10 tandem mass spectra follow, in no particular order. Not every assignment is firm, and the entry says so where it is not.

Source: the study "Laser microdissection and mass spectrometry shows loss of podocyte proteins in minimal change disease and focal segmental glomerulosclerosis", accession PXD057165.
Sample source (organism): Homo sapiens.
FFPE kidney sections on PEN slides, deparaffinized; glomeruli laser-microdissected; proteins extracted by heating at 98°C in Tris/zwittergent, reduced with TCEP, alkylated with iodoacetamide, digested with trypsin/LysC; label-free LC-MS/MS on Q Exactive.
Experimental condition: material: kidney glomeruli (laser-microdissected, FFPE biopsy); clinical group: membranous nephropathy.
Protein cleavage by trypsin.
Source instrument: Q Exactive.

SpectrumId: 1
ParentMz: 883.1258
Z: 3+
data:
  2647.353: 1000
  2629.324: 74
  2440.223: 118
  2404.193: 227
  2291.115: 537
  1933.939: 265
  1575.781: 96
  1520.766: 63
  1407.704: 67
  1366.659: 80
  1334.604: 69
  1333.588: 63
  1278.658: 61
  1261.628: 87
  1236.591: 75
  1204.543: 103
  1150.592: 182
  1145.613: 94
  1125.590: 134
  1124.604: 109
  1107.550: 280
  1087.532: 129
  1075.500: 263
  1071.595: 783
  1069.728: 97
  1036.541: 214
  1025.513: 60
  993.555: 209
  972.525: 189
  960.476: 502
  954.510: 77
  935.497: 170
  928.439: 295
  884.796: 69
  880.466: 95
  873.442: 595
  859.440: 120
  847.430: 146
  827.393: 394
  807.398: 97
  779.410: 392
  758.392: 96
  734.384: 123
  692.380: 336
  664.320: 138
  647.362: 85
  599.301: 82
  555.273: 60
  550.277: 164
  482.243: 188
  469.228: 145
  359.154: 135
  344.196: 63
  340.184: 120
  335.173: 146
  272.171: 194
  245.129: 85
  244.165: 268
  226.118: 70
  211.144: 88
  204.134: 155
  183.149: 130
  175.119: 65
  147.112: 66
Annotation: no assignments
Potential peptides: unknown

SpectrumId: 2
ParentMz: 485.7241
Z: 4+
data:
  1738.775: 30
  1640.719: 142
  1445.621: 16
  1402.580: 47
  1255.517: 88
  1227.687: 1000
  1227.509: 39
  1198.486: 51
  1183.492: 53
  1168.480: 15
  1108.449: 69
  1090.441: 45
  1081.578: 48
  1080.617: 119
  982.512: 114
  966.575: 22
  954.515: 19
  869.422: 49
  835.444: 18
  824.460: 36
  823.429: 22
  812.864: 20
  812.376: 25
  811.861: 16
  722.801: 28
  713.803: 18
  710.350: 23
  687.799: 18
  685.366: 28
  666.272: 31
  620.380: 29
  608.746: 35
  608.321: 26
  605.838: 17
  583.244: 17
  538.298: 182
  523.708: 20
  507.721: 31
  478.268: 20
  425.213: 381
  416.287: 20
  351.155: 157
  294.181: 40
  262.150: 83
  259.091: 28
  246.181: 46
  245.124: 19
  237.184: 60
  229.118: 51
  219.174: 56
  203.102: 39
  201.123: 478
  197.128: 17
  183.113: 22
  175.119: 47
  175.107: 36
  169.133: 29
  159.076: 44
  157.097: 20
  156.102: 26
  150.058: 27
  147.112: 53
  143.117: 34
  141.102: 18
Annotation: 175.11 is a2, 175.12 is y1, 203.10 is b2, 245.12 is y2-NH3, 262.15 is y2, 294.18 is PPV internal, 425.21 is y3, 478.27 is b5-H2O, 538.30 is y4, 608.75 is y10++, 685.37 is y5, 713.80 is y12-H2O++, 722.80 is y12++, 811.86 is y14-H2O++, 1090.44 is b11-H2O, 1108.45 is b11, 1198.49 is y10-H2O, 1255.52 is b12, 1402.58 is b13, 1640.72 is y14
Potential peptides:
  TTPPVLDSDGSFFLYSR + a calcium ion in place of two protons (+37.947 Da) (site open) | fairly high, 90%

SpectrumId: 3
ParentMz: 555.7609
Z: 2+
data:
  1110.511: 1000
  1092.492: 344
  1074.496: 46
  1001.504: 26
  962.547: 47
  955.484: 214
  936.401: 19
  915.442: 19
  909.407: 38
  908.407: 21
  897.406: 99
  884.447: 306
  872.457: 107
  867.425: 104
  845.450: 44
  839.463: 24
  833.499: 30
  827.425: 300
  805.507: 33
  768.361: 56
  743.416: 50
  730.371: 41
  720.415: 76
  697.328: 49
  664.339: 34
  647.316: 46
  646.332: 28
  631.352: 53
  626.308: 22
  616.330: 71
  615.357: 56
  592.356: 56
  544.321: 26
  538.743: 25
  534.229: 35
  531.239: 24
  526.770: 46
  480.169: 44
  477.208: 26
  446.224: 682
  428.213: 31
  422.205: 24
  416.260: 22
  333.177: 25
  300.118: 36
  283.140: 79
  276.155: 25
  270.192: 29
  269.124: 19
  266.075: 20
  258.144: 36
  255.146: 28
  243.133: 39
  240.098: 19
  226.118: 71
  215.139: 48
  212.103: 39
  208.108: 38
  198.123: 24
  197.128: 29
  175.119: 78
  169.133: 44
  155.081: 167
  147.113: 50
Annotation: 175.12 is y1, 480.17 is b4, 631.35 is y6, 768.36 is y7, 867.43 is y8, 908.41 is a9, 936.40 is b9, 1110.51 is prec
Potential peptides:
  QDVDNASLAR, carrying a sodium ion in place of a proton (+21.982 Da) at an undetermined site | low, 40%

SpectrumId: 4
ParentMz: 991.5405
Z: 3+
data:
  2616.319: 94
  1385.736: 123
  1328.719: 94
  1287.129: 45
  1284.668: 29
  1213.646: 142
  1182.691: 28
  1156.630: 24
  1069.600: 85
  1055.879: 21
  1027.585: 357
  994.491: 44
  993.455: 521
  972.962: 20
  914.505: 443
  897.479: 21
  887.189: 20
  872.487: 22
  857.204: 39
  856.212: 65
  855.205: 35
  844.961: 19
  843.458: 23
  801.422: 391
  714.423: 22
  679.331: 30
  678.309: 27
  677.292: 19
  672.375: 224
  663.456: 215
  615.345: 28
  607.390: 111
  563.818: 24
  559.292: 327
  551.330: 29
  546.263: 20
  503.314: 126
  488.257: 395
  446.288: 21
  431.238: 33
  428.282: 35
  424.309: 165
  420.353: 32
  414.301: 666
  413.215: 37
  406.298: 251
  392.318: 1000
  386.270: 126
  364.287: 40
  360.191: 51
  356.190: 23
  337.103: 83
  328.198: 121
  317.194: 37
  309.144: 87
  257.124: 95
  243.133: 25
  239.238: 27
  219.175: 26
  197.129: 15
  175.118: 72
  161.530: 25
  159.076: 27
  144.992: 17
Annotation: 175.12 is y1, 257.12 is NAA internal, 317.19 is y3, 328.20 is a5, 356.19 is b5, 360.19 is PVY internal, 431.24 is y4, 488.26 is y5, 559.29 is y6, 615.35 is PVYLAA internal, 672.38 is y7, 801.42 is y8, 897.48 is y9-NH3, 914.51 is y9, 1027.59 is y10, 1069.60 is b12, 1182.69 is b13, 1213.65 is y11, 1284.67 is y12, 1385.74 is y13
Potential peptides:
  VGAGAPVYLAAVLEYLTAE(+57.02)ILELAGNAAR | medium, 75%

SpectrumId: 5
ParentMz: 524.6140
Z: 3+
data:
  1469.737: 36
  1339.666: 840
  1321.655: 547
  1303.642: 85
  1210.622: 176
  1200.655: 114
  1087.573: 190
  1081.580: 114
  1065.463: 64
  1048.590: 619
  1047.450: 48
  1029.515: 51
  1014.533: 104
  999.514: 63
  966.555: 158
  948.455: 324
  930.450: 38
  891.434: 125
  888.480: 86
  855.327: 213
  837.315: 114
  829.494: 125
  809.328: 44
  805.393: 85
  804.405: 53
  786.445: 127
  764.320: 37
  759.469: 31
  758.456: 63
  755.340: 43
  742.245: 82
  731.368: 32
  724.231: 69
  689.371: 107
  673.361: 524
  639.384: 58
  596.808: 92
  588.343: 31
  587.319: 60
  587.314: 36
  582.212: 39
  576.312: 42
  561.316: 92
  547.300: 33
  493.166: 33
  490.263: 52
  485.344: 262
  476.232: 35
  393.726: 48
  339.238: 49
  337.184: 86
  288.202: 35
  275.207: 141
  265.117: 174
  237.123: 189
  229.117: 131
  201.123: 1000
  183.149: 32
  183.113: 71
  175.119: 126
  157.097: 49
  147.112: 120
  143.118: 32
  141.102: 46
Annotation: 143.12 is K(ac) immonium, 147.11 is y1, 275.21 is y2, 888.48 is y7, 999.51 is y8-NH3, 1087.57 is y9, 1200.66 is y10
Potential peptides:
  EEILAQAK(+42.01)ENEKK | very low, 35%

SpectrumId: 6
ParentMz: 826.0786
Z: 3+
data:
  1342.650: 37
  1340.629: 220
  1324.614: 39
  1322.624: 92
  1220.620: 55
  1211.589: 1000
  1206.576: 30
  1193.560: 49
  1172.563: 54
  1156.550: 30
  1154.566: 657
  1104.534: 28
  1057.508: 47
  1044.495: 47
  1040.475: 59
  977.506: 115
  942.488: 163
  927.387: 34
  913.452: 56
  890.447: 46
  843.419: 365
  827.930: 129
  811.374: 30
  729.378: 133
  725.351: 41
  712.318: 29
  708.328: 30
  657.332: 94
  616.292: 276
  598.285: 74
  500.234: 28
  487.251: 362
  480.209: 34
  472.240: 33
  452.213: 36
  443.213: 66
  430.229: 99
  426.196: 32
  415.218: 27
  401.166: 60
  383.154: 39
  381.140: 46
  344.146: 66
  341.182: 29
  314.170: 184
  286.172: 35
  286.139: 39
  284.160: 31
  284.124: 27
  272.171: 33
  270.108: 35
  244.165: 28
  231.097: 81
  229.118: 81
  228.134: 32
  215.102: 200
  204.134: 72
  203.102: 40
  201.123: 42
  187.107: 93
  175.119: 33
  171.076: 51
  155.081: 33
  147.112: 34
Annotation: no assignments
Potential peptides: no peptide assigned

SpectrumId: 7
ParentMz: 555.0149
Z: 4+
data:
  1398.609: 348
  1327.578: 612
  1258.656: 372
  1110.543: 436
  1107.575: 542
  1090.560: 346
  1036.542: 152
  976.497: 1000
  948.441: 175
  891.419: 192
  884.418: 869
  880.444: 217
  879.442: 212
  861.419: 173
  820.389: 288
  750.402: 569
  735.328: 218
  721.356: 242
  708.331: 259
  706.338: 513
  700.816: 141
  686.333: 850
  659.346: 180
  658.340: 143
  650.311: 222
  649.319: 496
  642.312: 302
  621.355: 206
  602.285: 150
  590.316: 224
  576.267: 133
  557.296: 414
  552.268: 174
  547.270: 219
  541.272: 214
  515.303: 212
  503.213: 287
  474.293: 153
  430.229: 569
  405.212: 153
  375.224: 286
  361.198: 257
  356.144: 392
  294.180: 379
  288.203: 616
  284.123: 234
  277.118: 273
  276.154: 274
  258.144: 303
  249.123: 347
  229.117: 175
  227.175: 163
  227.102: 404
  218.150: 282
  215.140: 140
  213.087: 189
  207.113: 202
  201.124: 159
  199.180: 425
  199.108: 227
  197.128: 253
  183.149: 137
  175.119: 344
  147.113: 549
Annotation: no assignments
Potential peptides: no confident match

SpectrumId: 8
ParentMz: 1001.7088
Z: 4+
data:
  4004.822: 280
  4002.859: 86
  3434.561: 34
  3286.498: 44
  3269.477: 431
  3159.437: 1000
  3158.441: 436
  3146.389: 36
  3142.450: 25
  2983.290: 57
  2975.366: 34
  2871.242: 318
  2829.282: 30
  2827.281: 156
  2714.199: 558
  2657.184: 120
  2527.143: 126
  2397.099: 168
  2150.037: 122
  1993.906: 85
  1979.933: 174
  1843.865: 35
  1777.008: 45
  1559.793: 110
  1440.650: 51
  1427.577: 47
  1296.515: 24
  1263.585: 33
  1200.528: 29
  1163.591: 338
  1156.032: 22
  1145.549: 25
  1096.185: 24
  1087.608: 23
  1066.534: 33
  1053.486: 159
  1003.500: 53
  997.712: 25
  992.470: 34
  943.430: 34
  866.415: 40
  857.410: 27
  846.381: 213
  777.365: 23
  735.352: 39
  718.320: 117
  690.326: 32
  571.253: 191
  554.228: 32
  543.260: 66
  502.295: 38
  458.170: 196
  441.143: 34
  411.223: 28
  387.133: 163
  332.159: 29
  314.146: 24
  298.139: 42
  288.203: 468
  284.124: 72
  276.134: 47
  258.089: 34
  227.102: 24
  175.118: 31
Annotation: 175.12 is y1, 227.10 is PE internal, 258.09 is b2, 276.13 is FQ internal, 288.20 is y2, 298.14 is PEA internal, 332.16 is PSF internal, 387.13 is b3, 411.22 is PEAL internal, 458.17 is b4, 502.30 is y4, 543.26 is a5, 571.25 is b5, 690.33 is a6, 718.32 is b6, 846.38 is b7, 857.41 is y14++, 943.43 is b8, 1053.49 is y27+++, 1163.59 is y9, 1263.59 is y21++, 1979.93 is y16, 2150.04 is y18, 2397.10 is y20, 2657.18 is y22, 2714.20 is y23, 2827.28 is y24, 3158.44 is y27, 3159.44 is y27 isotope, 3269.48 is y28-NH3, 3286.50 is y28
Potential peptides:
  C(+57.02)PEALFQPSFLGMESC(+57.02)GIHETTFNSIMK(+14.02)C(+57.02)DVDIR | fairly high, 85%

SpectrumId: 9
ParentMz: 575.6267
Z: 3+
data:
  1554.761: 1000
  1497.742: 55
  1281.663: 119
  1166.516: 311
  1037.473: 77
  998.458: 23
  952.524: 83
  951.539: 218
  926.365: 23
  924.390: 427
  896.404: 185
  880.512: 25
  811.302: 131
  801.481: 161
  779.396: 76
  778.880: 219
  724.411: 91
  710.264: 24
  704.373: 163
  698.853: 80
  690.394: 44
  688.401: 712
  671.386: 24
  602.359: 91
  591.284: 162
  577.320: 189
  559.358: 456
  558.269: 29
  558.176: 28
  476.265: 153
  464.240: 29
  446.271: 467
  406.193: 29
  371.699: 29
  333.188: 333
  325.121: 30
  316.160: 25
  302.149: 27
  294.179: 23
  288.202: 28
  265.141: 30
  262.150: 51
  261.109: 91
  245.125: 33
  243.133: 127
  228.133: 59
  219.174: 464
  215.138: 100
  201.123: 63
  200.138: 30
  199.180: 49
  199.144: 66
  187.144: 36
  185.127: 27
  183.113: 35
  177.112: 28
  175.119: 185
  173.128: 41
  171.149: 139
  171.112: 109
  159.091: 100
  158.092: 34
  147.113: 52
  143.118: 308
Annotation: 143.12 is a2, 158.09 is y1-NH3, 171.11 is b2, 175.12 is y1, 185.13 is LA internal, 187.14 is TL-CO internal, 200.14 is a3, 215.14 is TL internal, 228.13 is b3, 243.13 is IE internal, 245.13 is y2-NH3, 262.15 is y2, 316.16 is y3-NH3, 333.19 is y3, 446.27 is y4, 559.36 is y5, 688.40 is y6, 698.85 is y12++, 710.26 is b7, 801.48 is y7, 811.30 is b8, 924.39 is b9, 1037.47 is b10, 1166.52 is b11, 1281.66 is y11, 1497.74 is y13, 1554.76 is y14
Potential peptides:
  GLGTDEDTLIEILASR with a sodium ion in place of a proton (+21.982 Da); the site is not settled | fairly high, 90%

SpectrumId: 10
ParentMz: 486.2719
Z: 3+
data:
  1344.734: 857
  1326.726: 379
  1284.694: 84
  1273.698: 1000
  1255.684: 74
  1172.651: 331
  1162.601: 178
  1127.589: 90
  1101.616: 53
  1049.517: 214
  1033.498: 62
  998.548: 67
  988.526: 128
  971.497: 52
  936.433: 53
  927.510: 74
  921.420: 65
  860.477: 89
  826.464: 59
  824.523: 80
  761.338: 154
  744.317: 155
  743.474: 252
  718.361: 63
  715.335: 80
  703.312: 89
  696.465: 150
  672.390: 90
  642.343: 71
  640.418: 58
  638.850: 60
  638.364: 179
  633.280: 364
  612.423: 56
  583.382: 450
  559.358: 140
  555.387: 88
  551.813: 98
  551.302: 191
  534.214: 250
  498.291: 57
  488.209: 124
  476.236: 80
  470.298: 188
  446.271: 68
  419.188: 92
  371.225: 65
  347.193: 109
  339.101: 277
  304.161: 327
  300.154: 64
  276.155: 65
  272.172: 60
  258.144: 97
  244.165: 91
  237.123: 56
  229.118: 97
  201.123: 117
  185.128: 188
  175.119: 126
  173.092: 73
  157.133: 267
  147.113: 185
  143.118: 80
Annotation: 175.12 is y1, 304.16 is y2, 371.23 is b3, 419.19 is y3, 470.30 is b4, 534.21 is y4, 555.39 is a5, 583.38 is b5, 633.28 is y5, 696.47 is b6, 744.32 is y6-NH3, 761.34 is y6, 824.52 is b7
Potential peptides:
  LK(+14.02)DVLLQVDDER | medium, 75%
  LKD(+14.02)VLLQVDDER | very low, 15%
The doubt is over which residue is modified.